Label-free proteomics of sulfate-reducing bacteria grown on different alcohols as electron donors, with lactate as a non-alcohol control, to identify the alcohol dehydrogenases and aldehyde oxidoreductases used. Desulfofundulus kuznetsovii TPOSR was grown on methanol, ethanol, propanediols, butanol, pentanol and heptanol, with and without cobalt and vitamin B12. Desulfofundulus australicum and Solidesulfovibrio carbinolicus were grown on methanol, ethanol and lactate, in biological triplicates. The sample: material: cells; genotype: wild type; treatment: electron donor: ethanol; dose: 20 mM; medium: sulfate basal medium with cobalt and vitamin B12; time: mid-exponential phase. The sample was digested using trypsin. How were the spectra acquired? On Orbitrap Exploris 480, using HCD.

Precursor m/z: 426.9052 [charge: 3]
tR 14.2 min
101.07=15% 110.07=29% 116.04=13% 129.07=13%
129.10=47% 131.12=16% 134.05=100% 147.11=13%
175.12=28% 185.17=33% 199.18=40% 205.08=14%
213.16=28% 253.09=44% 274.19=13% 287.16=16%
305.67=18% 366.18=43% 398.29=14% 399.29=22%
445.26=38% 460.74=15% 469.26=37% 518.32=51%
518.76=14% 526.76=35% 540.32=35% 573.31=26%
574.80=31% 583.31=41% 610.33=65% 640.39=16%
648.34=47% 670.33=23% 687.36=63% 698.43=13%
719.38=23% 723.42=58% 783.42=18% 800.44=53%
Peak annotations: 175.12 y1 +R, 274.19 y2 +V, 445.26 y4 +GN, 573.31 y5 +Q, 287.16 y5^2, 687.36 y6 +N, 800.44 y7 +L, 469.26 y8^2 +H, 526.76 y9^2 +D, 583.31 y10^2 +L, 670.33 y6-17, 783.42 y7-17, 460.74 y8-17^2, 574.80 y10-17^2, 199.18 a2, 253.09 DH internal, 366.18 LDH internal, 101.07 imm Q, 110.07 imm H
What it could be:
1) LLDHLNQGNVR: 0.99
Modified residues: none; Calculated mass: 1277.6840 Da; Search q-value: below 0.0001; Measured neutral mass: 1277.694 Da; Order taken from the database: G8-N9